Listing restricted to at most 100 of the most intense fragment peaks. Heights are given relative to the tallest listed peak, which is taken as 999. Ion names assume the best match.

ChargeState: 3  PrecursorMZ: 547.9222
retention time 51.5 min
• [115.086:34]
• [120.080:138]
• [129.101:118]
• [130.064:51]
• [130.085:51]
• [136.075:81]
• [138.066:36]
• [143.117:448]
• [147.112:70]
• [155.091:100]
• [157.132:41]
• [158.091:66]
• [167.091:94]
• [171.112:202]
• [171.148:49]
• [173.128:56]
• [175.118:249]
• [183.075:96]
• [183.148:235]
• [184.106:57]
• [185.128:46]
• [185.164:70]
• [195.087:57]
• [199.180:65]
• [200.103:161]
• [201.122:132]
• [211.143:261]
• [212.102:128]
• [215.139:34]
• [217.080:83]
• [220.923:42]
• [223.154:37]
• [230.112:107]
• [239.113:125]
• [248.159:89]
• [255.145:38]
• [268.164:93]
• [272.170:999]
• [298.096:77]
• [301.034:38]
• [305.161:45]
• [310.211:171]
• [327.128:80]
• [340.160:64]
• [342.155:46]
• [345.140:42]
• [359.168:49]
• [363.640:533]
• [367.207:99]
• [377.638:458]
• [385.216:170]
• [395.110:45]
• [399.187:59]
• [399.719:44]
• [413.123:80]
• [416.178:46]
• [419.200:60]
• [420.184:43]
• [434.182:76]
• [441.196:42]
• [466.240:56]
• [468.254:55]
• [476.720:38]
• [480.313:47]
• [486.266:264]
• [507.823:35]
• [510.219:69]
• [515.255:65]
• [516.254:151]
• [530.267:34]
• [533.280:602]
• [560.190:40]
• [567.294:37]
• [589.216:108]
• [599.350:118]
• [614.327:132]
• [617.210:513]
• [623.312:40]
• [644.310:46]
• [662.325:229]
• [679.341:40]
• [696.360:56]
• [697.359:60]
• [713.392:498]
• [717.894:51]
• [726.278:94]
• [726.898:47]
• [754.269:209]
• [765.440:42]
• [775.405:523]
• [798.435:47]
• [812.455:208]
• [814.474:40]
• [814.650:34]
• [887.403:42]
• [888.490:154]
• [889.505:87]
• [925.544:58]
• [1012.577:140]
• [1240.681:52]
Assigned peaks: y1 175.118 | y4 533.280 | y5 662.325 | y6 775.405 | y7 888.490 | b2 298.096 | b3 413.123 | b4 560.190 | b5 617.210 | b6 754.269 | b6++ 377.638 | b7++ 434.182 | y1-NH3 158.091 | y2-NH3 305.161 | y3-NH3 419.200 | y4-NH3 516.254 | y5-H2O 644.310 | b3-H2O 395.110 | a5 589.216 | a6 726.278 | internal-FGH 342.155 | internal-PNF 359.168 | F immonium 120.080
Sequences that fit: {"HC[Carbamidomethyl]DFGHIIEPNFR": "99%"}
Modified residues: carbamidomethylation on C2 | Molecular formula: C73H104N22O20S | Mass error: -4.3 ppm | Share of listed intensity explained: 33% | From protein: Uncharacterized protein (NITMOv2_1370, A0A0K2GB31) | Location: 136-148 | Species: Nitrospira moscoviensis | Neutral mass: 1640.745 Da | Order not shown by the fragments: H1-C2, P10-F12

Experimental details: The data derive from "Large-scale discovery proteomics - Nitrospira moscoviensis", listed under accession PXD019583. In terms of species, the sample is from Nitrospira moscoviensis. Sample details: run type: fraction series; strain: M-1; genome: NZ_CP011801.1; material: cells; medium: NOB mineral salts medium with nitrite; setting: membrane bioreactor, steady state; extract: soluble protein fraction, high pH reversed-phase fractionated; fraction: high pH fraction 5. Digested with trypsin. Run on Q Exactive.